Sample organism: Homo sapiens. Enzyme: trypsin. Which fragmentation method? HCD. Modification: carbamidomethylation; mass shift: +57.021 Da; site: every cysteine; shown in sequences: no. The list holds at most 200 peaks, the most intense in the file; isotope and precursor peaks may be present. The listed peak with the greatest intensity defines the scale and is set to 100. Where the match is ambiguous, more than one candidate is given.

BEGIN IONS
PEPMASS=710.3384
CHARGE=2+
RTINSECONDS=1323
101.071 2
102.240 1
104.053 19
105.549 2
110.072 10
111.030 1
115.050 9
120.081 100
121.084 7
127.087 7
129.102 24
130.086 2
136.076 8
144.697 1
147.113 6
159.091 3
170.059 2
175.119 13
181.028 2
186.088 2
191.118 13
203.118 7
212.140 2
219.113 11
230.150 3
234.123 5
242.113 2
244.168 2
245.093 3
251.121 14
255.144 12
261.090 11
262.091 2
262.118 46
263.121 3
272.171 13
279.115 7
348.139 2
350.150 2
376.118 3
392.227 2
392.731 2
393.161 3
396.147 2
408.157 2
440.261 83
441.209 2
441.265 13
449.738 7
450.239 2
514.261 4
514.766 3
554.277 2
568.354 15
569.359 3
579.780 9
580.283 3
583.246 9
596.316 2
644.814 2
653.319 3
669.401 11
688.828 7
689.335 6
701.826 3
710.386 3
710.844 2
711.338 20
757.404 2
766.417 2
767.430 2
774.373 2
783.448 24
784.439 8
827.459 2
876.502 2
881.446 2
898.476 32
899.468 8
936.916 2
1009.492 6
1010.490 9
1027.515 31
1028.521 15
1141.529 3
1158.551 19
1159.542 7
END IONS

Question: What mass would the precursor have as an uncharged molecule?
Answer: The expression (m/z − 1.00728) × 2 evaluates to 1418.662 Da.

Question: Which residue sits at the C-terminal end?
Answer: R (arginine).

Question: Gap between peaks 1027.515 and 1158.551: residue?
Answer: For a gap of 131.036, the match is methionine (M), with residue mass 131.040.

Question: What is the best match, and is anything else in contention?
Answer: [Carbamyl]-AFMEDNTKPAPR - 99%

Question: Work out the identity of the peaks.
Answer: [(120.08, "imm(F)"), (440.26, "y4"), (262.12, "b2"), (898.48, "y8"), (1027.52, "y9"), (783.45, "y7"), (1158.55, "y10"), (104.05, "imm(M)"), (1028.52, "y9 iso1"), (568.35, "y5"), (251.12, "int(FM-CO)"), (272.17, "y2"), (441.27, "y4 iso1"), (175.12, "y1"), (255.14, "y2-NH3"), (669.40, "y6"), (261.09, "int(ME)"), (579.78, "y10++"), (1010.49, "y9-NH3"), (115.05, "b1"), (449.74, "y8++"), (121.08, "imm(F) iso1"), (279.12, "int(FM)"), (1009.49, "y9-H2O"), (234.12, "a2"), (514.26, "y9++"), (653.32, "y11++"), (263.12, "b2 iso1"), (569.36, "y5 iso1"), (376.12, "int(MED)"), (580.28, "y10++ iso1"), (1141.53, "y10-NH3"), (701.83, "prec-NH3++"), (230.15, "int(TK)"), (393.16, "b3"), (514.77, "y9++ iso1"), (212.14, "int(TK-H2O)"), (392.23, "y7++"), (766.42, "y7-NH3"), (262.09, "int(ME) iso1"), (881.45, "y8-NH3"), (450.24, "y8++ iso1"), (408.16, "int(FME)"), (392.73, "y7++ iso1")]